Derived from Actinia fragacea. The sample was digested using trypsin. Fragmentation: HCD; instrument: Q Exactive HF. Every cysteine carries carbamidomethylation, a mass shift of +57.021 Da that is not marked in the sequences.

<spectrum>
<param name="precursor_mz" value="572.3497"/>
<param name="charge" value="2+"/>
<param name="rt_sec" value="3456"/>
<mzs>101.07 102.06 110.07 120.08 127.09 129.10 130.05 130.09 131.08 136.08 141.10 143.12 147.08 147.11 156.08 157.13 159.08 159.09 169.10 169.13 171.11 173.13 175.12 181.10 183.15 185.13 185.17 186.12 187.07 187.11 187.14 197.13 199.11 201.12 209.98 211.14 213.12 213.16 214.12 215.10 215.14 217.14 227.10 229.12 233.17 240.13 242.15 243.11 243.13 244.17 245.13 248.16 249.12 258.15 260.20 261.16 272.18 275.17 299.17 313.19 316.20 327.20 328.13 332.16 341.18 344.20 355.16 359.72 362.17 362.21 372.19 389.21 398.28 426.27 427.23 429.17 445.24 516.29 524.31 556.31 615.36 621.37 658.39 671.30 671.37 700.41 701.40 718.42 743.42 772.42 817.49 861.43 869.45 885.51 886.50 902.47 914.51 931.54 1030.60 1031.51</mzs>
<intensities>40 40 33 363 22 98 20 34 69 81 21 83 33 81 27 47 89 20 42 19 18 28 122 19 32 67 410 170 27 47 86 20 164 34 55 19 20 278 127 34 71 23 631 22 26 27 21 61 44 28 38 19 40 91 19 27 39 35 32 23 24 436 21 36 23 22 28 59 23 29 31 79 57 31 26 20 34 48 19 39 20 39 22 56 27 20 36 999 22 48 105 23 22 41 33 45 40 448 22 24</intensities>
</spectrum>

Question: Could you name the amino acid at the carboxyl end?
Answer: R = arginine.

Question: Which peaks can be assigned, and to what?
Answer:
- y(1) +R, 175.12
- y(5), 621.37
- y(6) +P, 718.42
- y(6)(2+), 359.72
- y(7) +V, 817.49
- y(8) +N, 931.54
- y(9) +V, 1030.60
- b(2) +LV, 213.16
- b(3) +N, 327.20
- b(4) +V, 426.27
- y(6)-H2O, 700.41
- y(6)-NH3, 701.40
- y(8)-NH3, 914.51
- a(2), 185.17
- a(4), 398.28
- internal VP-CO, 169.13
- internal VN-CO, 186.12
- internal VP, 197.13
- internal VN, 214.12
- internal FI-CO, 233.17
- internal FI, 261.16
- internal VNV, 313.19
- internal PSF, 332.16
- internal PSFI, 445.24
- Imm-F, 120.08

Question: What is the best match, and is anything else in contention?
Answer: LVNVPSFIVR - 0.99

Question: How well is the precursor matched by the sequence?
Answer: Error +3.2 ppm vs. calculated m/z 572.3479.

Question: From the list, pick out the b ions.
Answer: b2, b3 and b4.

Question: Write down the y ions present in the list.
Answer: y1, y5, y6, y7, y8 and y9.